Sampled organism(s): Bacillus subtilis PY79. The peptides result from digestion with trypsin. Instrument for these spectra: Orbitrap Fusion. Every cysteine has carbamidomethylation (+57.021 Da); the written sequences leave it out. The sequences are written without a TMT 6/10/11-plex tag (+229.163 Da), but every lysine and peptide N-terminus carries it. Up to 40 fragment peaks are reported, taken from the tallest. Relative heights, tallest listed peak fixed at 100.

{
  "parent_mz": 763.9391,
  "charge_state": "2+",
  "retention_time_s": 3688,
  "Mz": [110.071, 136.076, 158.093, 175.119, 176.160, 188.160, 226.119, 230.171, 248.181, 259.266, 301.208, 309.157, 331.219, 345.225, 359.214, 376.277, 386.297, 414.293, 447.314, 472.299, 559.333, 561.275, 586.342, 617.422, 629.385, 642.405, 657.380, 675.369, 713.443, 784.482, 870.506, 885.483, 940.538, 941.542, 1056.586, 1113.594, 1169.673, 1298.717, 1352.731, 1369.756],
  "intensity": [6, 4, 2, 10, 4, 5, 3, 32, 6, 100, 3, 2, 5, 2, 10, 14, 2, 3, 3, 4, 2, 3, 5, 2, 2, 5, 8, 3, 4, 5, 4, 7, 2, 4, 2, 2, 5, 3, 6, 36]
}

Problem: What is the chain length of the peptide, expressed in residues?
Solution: The peptide has 12 residues.

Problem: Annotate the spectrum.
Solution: 175.119 y1 | 345.225 y3 | 870.506 y8 | 941.542 y9 | 359.214 b1 | 472.299 b2 | 586.342 b3 | 657.380 b4 | 940.538 b7 | 158.093 y1-NH3 | 331.219 a1 | 629.385 a4 | 230.171 tag ion

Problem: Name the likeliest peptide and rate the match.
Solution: ELNAPVSIEAVR
ID confidence: near certain

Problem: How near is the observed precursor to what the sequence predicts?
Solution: Against the calculated m/z of 763.9406, the error is -2.0 ppm.

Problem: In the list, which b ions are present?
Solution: b1, b2, b3, b4 and b7.

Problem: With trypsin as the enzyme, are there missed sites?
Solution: There are none.